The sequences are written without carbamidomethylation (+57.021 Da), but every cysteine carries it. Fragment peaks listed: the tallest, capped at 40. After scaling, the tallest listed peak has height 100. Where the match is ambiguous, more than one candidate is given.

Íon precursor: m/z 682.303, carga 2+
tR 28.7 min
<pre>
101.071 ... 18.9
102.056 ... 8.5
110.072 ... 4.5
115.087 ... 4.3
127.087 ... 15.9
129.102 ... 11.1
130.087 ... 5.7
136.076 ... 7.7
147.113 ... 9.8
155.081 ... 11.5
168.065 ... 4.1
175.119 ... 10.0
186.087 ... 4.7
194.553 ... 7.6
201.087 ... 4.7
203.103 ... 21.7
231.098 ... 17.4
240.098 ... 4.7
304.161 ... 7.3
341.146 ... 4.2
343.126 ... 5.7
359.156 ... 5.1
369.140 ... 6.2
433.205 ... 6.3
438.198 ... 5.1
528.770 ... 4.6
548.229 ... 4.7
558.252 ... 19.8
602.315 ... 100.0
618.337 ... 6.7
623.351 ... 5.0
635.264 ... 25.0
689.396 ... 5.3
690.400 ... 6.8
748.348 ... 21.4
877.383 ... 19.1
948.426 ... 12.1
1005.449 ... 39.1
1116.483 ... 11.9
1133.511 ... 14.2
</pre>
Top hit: TEQGAELSN(deam)EER (confidence 99%)
Formula: C53H86N16O26
Calculated monoisotopic mass: 1362.5899 Da
Intensity explained: 54%
Precursor neutral mass: 1362.591 Da
Residues the ladder does not order: T1-E2
Labelled peaks:
* 1005.449 = y9
* 635.264 = y5
* 203.103 = a2
* 748.348 = y6
* 558.252 = y10-H2O(2+)
* 877.383 = y7
* 101.071 = Q immonium
* 231.098 = b2
* 1133.511 = y10
* 948.426 = y8
* 1116.483 = y10-NH3
* 175.119 = y1
* 102.056 = E immonium
* 304.161 = y2
* 433.205 = y3
* 359.156 = b3
* 548.229 = y4
* 201.087 = internal-AE
* 186.087 = internal-QG
* 341.146 = b3-H2O

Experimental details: The biological source of the sample is Homo sapiens. Recorded for this sample: material: saliva; clinical group: healthy; fraction: 1. Which fragmentation method? HCD.